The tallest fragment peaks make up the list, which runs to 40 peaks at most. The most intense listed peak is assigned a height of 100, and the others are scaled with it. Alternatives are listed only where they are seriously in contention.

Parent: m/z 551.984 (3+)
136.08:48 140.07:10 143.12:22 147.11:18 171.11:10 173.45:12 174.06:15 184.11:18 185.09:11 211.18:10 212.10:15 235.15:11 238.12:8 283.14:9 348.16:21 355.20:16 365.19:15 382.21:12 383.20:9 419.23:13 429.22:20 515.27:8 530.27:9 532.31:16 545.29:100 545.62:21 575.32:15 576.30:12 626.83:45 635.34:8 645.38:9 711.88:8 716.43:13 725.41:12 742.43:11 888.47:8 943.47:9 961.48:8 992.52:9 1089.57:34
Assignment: [+26.0157]-LVKPC[+57.0215]QSVAILGSAGK - 0.35 / none of these - 0.65
Neutral mass: 1652.930 Da
Fragment assignments:
y(1): 147.11
a(2): 211.18
y(5): 419.23
y(6)-NH3: 515.27
y(6): 532.31
y(13)-H2O 2+: 635.34
y(7): 645.38
y(8): 716.43
b(9)-NH3: 992.52

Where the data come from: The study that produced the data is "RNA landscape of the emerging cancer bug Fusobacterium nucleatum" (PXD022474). In terms of species, the sample is from Fusobacterium nucleatum subsp. nucleatum ATCC 23726. Enzyme: trypsin. Run on Orbitrap Fusion, fragmented with HCD.